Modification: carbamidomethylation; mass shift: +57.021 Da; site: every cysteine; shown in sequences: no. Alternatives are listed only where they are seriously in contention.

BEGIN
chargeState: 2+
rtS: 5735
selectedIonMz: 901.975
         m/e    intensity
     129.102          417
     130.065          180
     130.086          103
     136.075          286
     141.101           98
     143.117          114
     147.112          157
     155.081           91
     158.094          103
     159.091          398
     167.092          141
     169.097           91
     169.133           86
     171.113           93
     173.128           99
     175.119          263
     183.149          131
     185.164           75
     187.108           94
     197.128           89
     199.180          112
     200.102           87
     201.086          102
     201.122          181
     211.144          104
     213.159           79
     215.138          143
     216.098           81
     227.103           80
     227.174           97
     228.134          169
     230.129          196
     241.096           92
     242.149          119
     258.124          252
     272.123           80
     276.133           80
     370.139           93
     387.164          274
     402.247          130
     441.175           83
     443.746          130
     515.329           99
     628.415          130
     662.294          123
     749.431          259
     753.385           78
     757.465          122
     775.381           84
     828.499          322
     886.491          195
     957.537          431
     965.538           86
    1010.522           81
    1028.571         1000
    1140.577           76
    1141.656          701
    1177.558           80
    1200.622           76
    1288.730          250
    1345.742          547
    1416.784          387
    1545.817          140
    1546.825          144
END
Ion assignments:
mz,ion
175.119,y_1+ +R
402.247,y_3+ +NL
515.329,y_4+ +L
628.415,y_5+ +L
757.465,y_6+ +E
828.499,y_7+ +A
957.537,y_8+ +E
1028.571,y_9+ +A
1141.656,y_10+ +L
1288.730,y_11+ +F
1345.742,y_12+ +G
1416.784,y_13+ +A
1545.817,y_14+ +E
258.124,b_2+ +WA
387.164,b_3+ +E
662.294,b_6+ +AGF
775.381,b_7+ +L
158.094,y_1-NH3+
230.129,a_2+
199.180,internal LL-CO
201.086,internal AE
227.174,internal LL
228.134,internal LN
272.123,internal AEA
276.133,internal AGF
159.091,imm. W
1546.825,y_14+ 13C
Candidate: WAEAGFLAEAELLNLR, 99%
PTMs: none
Chemical formula: C83H127N21O24
Theoretical neutral mass: 1801.9363 Da
Explained intensity: 60%
Bond coverage: 13 of 15
Organism: Homo sapiens
Precursor neutral mass: 1801.935 Da
Order taken from the database: W1-A2, N14-L15

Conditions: Material from Homo sapiens was analysed. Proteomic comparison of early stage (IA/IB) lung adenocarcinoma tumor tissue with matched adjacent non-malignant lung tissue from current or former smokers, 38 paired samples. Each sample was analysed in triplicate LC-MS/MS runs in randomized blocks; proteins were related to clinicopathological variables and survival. The sample: material: lung tissue; clinical group: lung adenocarcinoma tumor; method: nanoLC-MS/MS, Q Exactive Plus, data-dependent, label-free. Acquired with HCD fragmentation.